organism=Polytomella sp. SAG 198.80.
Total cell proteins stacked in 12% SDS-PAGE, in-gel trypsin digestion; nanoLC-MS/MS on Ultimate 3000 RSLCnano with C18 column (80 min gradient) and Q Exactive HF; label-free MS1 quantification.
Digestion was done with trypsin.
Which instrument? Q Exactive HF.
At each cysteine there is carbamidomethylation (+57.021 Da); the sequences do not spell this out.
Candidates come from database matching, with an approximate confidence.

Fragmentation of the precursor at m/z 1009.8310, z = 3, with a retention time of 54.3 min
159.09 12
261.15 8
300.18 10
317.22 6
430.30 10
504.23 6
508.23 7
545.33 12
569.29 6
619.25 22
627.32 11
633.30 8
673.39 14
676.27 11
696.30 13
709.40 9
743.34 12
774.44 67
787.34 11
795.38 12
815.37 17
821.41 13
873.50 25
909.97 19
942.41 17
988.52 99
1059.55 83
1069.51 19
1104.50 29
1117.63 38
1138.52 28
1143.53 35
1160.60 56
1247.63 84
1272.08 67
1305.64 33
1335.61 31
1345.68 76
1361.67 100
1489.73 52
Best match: LVSYGPVFCDITWGAGGSTADVTQDIAVK
Confidence: highly likely, 90%
Other candidates: none
Modified residues: only the fixed ones
Molecular formula: C135H207N33O44S
Monoisotopic mass: 3026.4695 Da
Intensity explained: 56%
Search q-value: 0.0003
Protein: MTHFR SAM-binding regulatory domain-containing protein (PPAR00522_LOCUS14581, A0A7S0YJX9)
Position in protein: 41-69
Order not shown by the fragments: L1-D10, I11-W13, G14-A15, A27-K29
Ion assignments: 159.09 = imm. W, 317.22 = y3, 430.30 = y4, 545.33 = y5, 619.25 = int. PVFCD, 673.39 = y6, 774.44 = y7, 873.50 = y8, 988.52 = y9, 1059.55 = y10, 1138.52 = b10, 1160.60 = y11, 1247.63 = y12, 1361.67 = y14, 1489.73 = y16